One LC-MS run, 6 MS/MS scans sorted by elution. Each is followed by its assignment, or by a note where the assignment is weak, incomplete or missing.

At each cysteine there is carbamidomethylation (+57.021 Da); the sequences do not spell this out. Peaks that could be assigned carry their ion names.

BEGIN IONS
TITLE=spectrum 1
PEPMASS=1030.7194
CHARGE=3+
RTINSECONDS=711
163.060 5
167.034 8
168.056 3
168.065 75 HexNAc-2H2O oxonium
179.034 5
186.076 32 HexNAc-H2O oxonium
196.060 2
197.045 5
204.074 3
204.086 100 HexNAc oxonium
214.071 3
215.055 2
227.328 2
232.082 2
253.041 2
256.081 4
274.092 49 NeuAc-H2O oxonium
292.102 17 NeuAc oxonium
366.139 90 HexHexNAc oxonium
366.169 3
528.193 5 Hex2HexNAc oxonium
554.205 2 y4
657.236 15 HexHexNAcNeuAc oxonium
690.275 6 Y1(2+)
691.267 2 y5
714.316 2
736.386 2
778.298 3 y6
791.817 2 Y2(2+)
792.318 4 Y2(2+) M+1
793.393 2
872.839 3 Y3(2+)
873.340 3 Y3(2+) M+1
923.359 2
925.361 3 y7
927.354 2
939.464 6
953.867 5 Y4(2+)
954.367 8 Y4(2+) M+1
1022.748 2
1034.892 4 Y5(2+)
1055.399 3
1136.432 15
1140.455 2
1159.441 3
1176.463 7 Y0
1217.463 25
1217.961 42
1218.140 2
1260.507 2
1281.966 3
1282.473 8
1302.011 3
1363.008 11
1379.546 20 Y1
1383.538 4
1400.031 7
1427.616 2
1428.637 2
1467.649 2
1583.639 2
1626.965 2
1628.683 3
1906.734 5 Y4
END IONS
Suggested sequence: HN[Glycan:HexNAc4Hex5NeuAc1]FSHCCSK (0.90)

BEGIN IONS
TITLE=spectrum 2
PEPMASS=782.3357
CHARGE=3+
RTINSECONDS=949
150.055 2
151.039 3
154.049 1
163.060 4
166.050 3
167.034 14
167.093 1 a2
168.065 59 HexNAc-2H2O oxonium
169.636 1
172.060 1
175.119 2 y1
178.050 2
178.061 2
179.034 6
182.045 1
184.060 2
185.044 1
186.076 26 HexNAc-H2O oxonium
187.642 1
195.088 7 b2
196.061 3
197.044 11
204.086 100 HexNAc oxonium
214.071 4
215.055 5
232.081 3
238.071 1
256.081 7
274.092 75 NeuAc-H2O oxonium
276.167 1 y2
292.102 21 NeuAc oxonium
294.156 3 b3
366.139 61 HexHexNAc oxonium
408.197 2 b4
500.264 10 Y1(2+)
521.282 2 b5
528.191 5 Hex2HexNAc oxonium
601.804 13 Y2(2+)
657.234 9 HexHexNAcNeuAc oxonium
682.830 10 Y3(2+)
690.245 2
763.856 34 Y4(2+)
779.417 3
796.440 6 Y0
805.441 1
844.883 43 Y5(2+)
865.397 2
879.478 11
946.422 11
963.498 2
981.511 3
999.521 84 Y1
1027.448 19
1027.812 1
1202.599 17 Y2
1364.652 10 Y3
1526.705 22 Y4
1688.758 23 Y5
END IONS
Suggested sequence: GHVN[Glycan:HexNAc3Hex4NeuAc1]ITR (0.90)

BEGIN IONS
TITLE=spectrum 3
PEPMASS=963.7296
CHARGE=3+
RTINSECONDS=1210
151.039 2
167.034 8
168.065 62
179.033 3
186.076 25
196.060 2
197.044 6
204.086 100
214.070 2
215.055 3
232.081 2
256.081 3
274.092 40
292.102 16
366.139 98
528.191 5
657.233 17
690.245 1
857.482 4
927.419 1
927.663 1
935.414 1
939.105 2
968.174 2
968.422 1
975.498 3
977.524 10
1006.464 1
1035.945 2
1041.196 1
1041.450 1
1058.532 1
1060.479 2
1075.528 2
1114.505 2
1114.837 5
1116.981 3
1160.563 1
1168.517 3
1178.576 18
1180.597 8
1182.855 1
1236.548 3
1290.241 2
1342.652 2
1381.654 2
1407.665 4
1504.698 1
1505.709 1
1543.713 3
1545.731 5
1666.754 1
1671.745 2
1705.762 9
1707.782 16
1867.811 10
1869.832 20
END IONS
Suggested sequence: no peptide assigned

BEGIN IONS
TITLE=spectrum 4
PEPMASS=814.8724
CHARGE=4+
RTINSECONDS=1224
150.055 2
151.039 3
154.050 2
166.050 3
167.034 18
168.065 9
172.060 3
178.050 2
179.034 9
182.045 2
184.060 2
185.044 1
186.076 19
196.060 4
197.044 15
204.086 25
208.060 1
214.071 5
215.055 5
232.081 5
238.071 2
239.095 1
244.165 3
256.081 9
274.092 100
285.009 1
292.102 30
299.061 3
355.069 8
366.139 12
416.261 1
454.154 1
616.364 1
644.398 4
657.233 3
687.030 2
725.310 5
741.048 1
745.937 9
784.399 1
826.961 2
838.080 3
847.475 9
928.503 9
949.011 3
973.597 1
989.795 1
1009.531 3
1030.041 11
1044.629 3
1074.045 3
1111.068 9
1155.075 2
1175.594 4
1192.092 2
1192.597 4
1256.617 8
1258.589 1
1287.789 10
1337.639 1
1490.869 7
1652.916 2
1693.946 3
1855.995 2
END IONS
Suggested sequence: unassigned

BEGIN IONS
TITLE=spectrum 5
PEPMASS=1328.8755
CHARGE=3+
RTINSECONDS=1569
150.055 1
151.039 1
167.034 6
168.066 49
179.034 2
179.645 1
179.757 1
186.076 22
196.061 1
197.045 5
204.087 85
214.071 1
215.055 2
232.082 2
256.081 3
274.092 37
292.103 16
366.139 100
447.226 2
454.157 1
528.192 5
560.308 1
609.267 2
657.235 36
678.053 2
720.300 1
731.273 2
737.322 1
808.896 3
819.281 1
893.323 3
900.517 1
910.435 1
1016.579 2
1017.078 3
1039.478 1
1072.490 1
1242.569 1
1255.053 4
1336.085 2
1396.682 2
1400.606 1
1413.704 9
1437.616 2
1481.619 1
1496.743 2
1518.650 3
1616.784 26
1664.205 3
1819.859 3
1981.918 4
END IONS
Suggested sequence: no peptide assigned

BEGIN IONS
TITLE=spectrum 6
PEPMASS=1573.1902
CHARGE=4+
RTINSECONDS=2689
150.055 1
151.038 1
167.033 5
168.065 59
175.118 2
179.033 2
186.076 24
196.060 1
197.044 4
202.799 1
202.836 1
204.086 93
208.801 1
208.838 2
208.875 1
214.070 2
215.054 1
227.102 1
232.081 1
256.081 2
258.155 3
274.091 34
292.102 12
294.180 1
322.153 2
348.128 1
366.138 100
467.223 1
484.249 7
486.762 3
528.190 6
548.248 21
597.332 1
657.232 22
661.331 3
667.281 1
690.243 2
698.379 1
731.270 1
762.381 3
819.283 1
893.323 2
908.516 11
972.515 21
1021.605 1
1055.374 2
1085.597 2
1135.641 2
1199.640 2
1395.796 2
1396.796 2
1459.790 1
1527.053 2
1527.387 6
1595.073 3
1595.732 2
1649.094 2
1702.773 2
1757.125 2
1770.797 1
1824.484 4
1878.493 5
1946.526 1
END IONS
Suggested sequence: no confident match

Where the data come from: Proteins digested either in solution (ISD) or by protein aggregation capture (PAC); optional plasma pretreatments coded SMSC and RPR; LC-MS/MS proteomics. Digested with trypsin. MS2 fragmentation method: HCD.